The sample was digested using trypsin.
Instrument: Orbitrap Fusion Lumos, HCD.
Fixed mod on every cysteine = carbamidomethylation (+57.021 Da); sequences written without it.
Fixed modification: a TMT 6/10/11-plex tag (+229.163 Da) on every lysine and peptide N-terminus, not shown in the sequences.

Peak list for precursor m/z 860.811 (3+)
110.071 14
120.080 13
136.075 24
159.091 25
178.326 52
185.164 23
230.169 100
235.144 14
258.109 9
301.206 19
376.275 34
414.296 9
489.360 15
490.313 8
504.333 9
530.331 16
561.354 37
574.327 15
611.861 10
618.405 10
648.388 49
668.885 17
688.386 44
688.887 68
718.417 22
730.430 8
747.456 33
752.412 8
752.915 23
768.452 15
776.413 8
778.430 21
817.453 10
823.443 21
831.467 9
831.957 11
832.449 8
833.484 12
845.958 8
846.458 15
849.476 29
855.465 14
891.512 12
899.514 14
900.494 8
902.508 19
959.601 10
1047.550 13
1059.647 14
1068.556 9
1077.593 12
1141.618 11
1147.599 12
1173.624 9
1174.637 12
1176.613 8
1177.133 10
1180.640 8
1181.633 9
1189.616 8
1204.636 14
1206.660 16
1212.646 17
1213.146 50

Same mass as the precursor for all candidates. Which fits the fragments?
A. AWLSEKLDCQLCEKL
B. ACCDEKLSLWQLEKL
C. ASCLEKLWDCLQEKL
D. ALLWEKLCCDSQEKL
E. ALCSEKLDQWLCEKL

E, peptide ALCSEKLDQWLCEKL. A count of matched b and y ions gives 6 for A, 3 for B, 4 for C, 5 for D and 10 for E.

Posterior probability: 0.99
Ions assigned:
y2 489.36
y3 618.41
y4 778.43
y5 891.51
y6 1077.59
b1 301.21
b2 414.30
b3 574.33
b8^2 688.39
b9^2 752.41
immonium W 159.09
intact tag 230.17
b8^2 M+1 688.89